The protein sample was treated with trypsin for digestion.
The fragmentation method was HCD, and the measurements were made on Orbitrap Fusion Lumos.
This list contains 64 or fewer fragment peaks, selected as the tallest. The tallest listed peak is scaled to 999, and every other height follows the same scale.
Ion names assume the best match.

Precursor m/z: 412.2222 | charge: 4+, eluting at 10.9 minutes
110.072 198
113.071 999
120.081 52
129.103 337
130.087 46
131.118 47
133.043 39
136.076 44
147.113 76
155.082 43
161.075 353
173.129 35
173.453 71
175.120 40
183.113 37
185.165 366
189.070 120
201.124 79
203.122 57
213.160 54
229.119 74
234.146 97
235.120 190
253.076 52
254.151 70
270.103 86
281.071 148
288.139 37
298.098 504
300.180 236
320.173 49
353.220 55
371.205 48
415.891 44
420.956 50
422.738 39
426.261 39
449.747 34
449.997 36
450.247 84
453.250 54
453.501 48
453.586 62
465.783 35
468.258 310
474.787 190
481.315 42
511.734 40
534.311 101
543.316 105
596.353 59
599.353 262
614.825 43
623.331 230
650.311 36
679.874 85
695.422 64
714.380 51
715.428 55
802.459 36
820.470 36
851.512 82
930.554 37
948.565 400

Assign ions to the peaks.
147.113 [y1 +K], 234.146 [y2 +S], 371.205 [y3 +H], 468.258 [y4 +P], 596.353 [y5 +K], 695.422 [y6 +V], 851.512 [y8 +GV], 426.261 [y8 2+], 948.565 [y9 +P], 474.787 [y9 2+], 543.316 [y10 2+ +H], 623.331 [y11 2+ +C[+57.0215]], 415.891 [y11 3+], 679.874 [y12 2+ +I], 453.586 [y12 3+], 189.070 [b2 +GM], 288.139 [b3 +V], 129.103 [y1-H2O], 130.087 [y1-NH3], 450.247 [y4-H2O], 930.554 [y9-H2O], 465.783 [y9-H2O 2+], 534.311 [y10-H2O 2+], 614.825 [y11-NH3 2+], 161.075 [a2], 254.151 [int. PGV], 353.220 [int. PGVV], 481.315 [int. PGVVK], 110.072 [immonium H], 133.043 [immonium C(cam)]

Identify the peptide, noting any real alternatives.
GMVIC[+57.0215]HPGVVKPHSK
Confidence in the match: 0.99
Alternative assignments: n/a